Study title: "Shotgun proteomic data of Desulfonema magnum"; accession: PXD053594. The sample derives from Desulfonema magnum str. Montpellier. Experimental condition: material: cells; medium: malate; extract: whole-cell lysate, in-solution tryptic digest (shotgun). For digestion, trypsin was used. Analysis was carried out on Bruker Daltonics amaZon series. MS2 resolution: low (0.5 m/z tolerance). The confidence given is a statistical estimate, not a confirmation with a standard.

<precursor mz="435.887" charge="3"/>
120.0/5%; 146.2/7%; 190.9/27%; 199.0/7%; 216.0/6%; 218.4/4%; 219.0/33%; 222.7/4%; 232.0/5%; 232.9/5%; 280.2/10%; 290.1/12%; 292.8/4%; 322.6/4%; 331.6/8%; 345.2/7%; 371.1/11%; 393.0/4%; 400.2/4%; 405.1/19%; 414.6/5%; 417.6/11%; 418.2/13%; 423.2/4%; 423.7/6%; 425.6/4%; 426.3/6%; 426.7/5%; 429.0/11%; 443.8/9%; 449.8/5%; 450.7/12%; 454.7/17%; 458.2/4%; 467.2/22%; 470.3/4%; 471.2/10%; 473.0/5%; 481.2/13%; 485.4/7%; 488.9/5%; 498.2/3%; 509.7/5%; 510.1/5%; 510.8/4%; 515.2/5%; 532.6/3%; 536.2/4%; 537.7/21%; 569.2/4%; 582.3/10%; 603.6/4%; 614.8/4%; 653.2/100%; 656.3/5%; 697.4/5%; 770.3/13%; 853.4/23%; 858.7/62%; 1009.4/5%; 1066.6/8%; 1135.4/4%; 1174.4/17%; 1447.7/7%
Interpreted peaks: 222.7: y4^2, 232.0: y2, 290.1: b3, 345.2: y3, 371.1: y7-H2O^2 or y7-NH3^2, 426.3: y4-H2O, 481.2: b9^2, 498.2: y5-NH3, 515.2: y5, 537.7: b10^2 or y10^2, 1174.4: y11
Candidates:
- MTGEEKDAVLGR [90%]
Mods: none | Molecular formula: C53H92N16O20S | Bonds covered: 6 of 11 | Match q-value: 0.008 | Species: Desulfonema magnum | Order not shown by the fragments: T2-G3, E4-D7, G11-R12